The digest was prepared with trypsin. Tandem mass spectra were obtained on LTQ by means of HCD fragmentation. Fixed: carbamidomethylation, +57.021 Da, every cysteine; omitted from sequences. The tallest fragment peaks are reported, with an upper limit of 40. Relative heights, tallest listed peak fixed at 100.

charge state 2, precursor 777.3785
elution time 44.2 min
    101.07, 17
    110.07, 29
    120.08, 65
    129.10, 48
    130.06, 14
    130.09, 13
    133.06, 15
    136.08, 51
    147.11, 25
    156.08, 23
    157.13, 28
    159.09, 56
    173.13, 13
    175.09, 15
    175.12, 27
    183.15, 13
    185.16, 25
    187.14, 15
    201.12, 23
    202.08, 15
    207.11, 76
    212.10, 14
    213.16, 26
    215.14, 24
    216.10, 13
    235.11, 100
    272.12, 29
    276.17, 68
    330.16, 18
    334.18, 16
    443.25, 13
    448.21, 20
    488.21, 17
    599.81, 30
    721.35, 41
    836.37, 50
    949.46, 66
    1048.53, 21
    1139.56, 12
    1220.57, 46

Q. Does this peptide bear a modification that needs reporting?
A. No modification to report.

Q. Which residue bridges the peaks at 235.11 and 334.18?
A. The residue matching the gap of 99.07 is valine (V), residue mass 99.07.

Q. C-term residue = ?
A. Arginine (R)

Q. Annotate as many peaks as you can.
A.
  175.12 y1
  276.17 y2
  448.21 y4
  721.35 y7
  836.37 y8
  949.46 y9
  1048.53 y10
  1220.57 y12
  235.11 b2
  334.18 b3
  488.21 b5-H2O
  207.11 a2
  185.16 internal VI-CO
  213.16 internal VI
  272.12 internal VGD
  120.08 immonium F

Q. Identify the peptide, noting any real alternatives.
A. SFVGDVIDSSVGDTR, confident, 99%